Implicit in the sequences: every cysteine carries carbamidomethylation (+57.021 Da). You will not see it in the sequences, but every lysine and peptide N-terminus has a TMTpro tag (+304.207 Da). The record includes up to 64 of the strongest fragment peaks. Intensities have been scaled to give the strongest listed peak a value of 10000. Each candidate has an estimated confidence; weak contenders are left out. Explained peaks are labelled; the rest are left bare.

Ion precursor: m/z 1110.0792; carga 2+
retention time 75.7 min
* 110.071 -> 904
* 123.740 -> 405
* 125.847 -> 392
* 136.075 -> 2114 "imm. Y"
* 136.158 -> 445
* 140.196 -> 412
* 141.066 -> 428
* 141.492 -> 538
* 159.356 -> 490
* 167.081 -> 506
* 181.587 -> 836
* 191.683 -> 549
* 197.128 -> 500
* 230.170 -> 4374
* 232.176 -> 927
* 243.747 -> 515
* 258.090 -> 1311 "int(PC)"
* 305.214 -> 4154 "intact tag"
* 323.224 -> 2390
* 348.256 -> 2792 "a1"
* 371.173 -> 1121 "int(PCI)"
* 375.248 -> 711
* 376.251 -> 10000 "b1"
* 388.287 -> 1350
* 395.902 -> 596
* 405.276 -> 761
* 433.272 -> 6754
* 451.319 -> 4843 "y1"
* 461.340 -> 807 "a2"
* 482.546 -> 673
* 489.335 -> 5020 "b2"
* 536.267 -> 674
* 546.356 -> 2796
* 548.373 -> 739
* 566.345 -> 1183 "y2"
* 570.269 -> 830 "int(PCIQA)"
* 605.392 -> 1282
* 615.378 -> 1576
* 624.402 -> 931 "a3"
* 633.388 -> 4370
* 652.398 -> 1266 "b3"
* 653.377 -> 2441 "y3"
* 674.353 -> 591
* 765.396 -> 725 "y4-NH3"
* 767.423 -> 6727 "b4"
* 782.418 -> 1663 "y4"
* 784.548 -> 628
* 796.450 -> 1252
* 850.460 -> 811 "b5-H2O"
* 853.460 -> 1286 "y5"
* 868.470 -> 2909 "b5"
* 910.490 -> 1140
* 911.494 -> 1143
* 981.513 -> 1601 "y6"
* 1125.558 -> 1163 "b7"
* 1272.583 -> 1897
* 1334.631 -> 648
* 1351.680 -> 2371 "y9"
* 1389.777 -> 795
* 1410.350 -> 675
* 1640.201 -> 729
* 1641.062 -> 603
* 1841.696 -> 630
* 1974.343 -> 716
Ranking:
* AIYDTPCIQAESDK	secure
Modified residues: only the fixed ones
Theoretical neutral mass: 2218.1437 Da
Mass error: +0.1 ppm
Explained intensity: 55%
Backbone bonds with an ion: 12 of 13
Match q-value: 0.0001
Observed mass: 2218.144 Da
Order not shown by the fragments: P6-C7

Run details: The sample originates from Mus musculus. Recorded for this sample: material: chondrocytes; extract: total protein (unenriched); fraction: 11. The proteins underwent trypsin digestion. The spectra were recorded on Orbitrap Fusion Lumos.